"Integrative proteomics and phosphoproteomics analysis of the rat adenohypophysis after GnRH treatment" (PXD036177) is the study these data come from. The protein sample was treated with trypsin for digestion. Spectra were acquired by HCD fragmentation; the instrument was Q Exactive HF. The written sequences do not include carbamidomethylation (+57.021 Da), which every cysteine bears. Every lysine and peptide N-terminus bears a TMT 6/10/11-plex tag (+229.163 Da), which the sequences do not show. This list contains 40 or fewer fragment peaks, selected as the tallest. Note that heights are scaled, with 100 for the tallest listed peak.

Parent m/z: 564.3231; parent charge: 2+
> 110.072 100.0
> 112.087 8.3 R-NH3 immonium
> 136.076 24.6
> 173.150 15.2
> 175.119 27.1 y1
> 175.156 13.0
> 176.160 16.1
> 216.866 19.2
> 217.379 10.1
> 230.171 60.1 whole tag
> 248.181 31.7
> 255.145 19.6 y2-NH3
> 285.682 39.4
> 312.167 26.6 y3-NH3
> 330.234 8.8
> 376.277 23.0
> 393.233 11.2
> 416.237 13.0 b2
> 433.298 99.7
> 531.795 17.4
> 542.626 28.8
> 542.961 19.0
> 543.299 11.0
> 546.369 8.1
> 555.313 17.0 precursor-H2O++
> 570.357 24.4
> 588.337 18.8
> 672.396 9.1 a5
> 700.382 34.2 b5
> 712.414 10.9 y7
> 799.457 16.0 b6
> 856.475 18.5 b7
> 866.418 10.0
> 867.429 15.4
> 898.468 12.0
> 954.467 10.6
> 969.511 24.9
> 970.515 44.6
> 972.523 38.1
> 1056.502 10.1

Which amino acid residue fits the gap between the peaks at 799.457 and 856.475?
The step is 57.018; glycine (G) has residue mass 57.021 and matches it.

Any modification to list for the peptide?
No, there is none to report.

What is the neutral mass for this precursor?
Applying (m/z − 1.00728) × 2 yields 1126.632 Da.

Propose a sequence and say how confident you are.
GEVGQVGPR
ID confidence: 0.99

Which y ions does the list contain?
y1 and y7.

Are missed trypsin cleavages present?
None.